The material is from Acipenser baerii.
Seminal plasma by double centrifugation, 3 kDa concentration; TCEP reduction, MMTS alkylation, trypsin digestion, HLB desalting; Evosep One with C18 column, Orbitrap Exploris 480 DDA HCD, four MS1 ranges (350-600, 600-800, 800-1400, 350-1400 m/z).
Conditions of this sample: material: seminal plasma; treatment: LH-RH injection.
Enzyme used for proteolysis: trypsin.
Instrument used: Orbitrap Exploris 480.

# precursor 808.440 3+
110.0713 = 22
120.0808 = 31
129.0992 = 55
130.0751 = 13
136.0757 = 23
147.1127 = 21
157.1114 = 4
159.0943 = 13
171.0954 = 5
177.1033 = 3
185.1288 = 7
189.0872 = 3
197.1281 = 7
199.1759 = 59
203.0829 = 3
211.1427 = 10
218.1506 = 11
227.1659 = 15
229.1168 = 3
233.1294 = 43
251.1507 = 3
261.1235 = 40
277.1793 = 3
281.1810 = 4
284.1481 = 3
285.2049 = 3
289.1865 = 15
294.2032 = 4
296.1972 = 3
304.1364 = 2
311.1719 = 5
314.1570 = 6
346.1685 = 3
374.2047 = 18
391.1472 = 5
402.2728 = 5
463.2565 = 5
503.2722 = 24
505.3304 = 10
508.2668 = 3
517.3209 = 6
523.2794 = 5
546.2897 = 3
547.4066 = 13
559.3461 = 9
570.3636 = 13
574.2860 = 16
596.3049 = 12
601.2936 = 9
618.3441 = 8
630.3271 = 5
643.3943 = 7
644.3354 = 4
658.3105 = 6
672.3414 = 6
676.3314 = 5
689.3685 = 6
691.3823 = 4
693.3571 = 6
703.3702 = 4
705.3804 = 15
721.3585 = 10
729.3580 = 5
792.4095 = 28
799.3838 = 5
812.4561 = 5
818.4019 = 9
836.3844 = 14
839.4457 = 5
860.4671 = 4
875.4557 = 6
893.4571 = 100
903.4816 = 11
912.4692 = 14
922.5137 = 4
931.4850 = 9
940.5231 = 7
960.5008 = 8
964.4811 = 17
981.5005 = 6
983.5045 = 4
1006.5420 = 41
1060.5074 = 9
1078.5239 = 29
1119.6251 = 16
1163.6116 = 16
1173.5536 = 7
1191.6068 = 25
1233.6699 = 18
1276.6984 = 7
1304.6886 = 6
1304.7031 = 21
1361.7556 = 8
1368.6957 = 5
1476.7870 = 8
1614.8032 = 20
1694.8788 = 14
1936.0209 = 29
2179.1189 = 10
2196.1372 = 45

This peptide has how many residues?
Its length is 22 residues.

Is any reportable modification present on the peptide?
No, none.

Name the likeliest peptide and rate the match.
LIPYLEAFDKNLITSSDTLAAK, confident

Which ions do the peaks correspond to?
| m/z | ion |
|---|---|
| 120.0808 | imm F |
| 136.0757 | imm Y |
| 147.1127 | y1 |
| 218.1506 | y2 |
| 289.1865 | y3 |
| 374.2047 | int IPY |
| 391.1472 | int TSSD |
| 402.2728 | y4 |
| 574.2860 | int PYLEA |
| 618.3441 | y6 |
| 644.3354 | b11-NH3++ |
| 705.3804 | y7 |
| 721.3585 | int PYLEAF |
| 792.4095 | y8 |
| 839.4457 | y16-NH3++ |
| 875.4557 | y9-H2O |
| 893.4571 | y9 |
| 903.4816 | b16++ |
| 912.4692 | y17++ |
| 960.5008 | y18-NH3++ |
| 1006.5420 | y10 |
| 1119.6251 | y11 |
| 1233.6699 | y12 |
| 1276.6984 | a11 |
| 1304.6886 | b11 |
| 1361.7556 | y13 |
| 1476.7870 | y14 |
| 1694.8788 | y16 |
| 2179.1189 | y20-H2O |

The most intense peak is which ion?
mz=893.4571; ion=y9; description=the last 9 residues (TSSDTLAAK), charge 1+

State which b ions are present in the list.
b11 and b16.